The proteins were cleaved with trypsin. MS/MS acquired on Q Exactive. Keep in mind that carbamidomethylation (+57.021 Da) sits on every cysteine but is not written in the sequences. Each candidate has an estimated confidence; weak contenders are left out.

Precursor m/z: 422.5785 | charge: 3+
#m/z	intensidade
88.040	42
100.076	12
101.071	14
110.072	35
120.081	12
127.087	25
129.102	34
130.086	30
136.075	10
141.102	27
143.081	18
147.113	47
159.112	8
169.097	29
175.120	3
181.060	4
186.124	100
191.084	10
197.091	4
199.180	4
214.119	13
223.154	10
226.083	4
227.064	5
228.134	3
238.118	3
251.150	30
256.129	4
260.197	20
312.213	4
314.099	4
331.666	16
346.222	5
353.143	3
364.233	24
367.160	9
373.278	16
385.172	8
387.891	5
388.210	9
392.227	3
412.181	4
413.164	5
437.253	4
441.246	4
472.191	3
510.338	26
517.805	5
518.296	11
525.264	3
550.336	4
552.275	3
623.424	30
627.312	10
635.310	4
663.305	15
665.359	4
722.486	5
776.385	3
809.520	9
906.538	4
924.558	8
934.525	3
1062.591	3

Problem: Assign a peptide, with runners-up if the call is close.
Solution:
1. NVQDSVLHLLK	99%

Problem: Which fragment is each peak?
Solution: 88.040 -> imm D, 101.071 -> imm Q, 110.072 -> imm H, 129.102 -> y1-H2O, 130.086 -> y1-NH3, 147.113 -> y1, 186.124 -> a2, 197.091 -> b2-NH3, 214.119 -> b2, 223.154 -> int(LH-CO), 228.134 -> int(VQ), 251.150 -> int(LH), 260.197 -> y2, 312.213 -> y5^2, 364.233 -> int(LHL), 373.278 -> y3, 437.253 -> int(SVLH), 510.338 -> y4, 517.805 -> y9-H2O^2, 518.296 -> y9-NH3^2, 623.424 -> y5, 722.486 -> y6, 809.520 -> y7, 906.538 -> y8-H2O, 924.558 -> y8